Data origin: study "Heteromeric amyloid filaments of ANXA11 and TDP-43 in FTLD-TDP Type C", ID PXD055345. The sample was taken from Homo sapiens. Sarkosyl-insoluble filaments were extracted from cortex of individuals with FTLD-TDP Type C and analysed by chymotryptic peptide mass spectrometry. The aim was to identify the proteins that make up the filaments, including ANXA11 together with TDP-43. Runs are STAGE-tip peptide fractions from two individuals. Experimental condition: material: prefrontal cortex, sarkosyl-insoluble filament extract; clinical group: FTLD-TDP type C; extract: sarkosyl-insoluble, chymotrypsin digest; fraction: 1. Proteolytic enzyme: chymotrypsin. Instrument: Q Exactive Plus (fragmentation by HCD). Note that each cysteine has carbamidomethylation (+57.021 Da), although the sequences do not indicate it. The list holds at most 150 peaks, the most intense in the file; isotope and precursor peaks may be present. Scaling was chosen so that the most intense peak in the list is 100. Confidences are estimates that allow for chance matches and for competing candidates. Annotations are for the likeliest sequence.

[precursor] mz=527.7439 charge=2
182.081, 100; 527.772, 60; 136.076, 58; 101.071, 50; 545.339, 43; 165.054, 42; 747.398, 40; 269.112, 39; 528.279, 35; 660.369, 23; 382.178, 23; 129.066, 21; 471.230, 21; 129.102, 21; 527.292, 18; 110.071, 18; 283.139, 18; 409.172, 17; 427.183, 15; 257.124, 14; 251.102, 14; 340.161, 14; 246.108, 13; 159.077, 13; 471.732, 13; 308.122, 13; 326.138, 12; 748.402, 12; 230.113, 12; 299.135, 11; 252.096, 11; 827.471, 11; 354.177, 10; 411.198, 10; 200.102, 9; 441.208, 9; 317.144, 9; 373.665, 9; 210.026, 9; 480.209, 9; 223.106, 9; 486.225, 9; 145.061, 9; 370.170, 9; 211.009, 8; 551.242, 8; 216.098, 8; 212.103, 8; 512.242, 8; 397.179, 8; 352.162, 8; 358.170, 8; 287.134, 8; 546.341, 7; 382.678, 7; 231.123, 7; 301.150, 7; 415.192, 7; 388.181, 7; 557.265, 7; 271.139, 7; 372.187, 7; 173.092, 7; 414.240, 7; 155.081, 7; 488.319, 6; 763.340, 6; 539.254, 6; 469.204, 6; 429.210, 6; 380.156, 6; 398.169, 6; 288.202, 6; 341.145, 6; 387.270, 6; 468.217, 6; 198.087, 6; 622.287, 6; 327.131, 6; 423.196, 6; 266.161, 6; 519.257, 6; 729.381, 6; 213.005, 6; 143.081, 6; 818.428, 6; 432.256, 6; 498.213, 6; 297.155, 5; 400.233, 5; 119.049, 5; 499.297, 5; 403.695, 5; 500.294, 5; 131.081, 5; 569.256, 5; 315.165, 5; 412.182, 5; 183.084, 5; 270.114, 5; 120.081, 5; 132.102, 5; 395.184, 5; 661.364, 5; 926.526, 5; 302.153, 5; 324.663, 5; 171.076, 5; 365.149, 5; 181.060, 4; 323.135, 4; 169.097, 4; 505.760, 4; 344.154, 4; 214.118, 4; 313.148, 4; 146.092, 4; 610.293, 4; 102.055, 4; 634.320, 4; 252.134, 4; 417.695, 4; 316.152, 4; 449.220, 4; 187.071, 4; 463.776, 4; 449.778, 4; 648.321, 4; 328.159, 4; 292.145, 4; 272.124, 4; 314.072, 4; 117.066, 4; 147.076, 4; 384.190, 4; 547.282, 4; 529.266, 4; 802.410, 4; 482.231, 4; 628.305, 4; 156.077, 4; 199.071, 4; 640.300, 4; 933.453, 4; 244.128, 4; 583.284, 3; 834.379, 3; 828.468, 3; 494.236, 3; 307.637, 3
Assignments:
101.071  a2
129.066  b2
136.076  imm Y
182.081  y1
183.084  y1 M+1
212.103  internal SAA-H2O
214.118  internal AAA
230.113  internal SAA
244.128  internal AAT
246.108  internal TGS
251.102  y2-H2O
257.124  b3
269.112  y2
270.114  y2 M+1
287.134  internal AQS
301.150  internal SAAA
308.122  y3-H2O
315.165  internal AAAT
317.144  internal ATGS
326.138  y3
327.131  b4-NH3
344.154  b4
358.170  internal AQSA
397.179  b5-H2O
398.169  b5-NH3
409.172  y4-H2O
415.192  b5
427.183  y4
468.217  b6-H2O
469.204  b6-NH3
480.209  y5-H2O
486.225  b6
498.213  y5
539.254  b7-H2O
551.242  y6-H2O
557.265  b7
569.256  y6
610.293  b8-H2O
622.287  y7-H2O
628.305  b8
640.300  y7
Peptide: GAQSAAAATGSY
Confidence: 0.99
Competing matches: none close
Modified residues: none
Chemical formula: C43H67N13O18
Mass error: +0.5 ppm
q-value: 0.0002
Protein match: RNA-binding protein 14 (RBM14, Q96PK6)
Observed mass: 1053.473 Da
Residues whose order the peaks leave open: G1-A2